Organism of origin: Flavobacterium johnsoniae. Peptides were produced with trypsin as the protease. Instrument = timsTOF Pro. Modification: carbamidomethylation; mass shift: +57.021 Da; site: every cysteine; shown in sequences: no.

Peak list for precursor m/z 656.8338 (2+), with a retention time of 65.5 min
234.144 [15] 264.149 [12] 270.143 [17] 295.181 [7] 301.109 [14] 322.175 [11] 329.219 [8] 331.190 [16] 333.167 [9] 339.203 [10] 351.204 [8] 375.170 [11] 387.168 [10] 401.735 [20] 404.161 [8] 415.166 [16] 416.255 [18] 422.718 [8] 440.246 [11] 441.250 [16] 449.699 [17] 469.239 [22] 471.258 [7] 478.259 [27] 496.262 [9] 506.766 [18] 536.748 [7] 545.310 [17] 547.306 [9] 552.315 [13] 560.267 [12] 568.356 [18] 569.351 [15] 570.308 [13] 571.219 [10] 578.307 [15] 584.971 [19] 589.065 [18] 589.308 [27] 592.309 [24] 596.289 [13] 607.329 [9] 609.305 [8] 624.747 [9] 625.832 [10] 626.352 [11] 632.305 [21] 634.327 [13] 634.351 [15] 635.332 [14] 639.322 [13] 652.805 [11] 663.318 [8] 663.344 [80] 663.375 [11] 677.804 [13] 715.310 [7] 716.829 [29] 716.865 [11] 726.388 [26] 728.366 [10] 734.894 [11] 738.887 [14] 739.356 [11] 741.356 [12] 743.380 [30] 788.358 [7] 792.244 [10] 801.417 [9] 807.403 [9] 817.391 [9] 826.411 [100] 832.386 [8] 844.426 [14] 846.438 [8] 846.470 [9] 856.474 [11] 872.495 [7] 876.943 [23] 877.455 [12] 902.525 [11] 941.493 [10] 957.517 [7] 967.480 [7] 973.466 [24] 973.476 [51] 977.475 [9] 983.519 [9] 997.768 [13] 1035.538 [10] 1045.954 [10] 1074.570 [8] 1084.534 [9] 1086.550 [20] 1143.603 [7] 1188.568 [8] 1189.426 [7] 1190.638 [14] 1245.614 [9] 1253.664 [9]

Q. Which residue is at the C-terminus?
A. Residue: lysine (K).

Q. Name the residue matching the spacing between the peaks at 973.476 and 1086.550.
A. Spacing 113.074 -> leucine or isoleucine (L/I), residue mass 113.084.

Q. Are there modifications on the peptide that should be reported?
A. None to report.

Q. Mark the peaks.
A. 234.144 y2, 478.259 y4, 592.309 y5, 663.344 y6, 826.411 y7, 973.476 y8, 1086.550 y9, 322.175 b3-H2O, 469.239 b4-H2O, 632.305 b5-H2O, 817.391 b7-H2O

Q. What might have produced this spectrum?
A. EPLFYANFPSK (prob. 0.99)

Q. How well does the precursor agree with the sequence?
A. The calculated m/z is 656.8322, so the error is +2.4 ppm.